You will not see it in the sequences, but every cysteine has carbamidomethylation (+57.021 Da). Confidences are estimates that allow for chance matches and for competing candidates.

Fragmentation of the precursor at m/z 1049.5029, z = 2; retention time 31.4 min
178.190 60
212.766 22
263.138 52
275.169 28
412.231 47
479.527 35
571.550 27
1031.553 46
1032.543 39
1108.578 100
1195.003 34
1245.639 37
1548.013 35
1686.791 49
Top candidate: YVISETCHPLEGNSVHQK (fairly high)
Modified residues: only the fixed ones | Precursor mass error: -1.8 ppm | Matched intensity: 51% | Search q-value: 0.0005 | From protein: Isoform 3 of Microtubule-associated protein 4 (MAP4, P27816-3) | Location: 108-125 | Protein's organism: Homo sapiens | Precursor neutral mass: 2096.991 Da | Order not fixed by the main ion series: Y1-V2, I3-C7, P9-V15, Q17-K18
Matched peaks: b2 263.138 | y2 275.169 | y3 412.231 | y10 1108.578 | y11 1245.639 | b15 1686.791

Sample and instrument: The sample originates from Homo sapiens. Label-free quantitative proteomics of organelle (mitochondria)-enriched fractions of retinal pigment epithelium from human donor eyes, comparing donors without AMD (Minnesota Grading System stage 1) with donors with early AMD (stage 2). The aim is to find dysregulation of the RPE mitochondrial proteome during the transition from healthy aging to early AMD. Recorded for this sample: material: retinal pigment epithelium, organelle-enriched fraction; clinical group: no AMD (Minnesota Grading System stage 1). The digest was prepared with trypsin. Recorded on Orbitrap Fusion Lumos.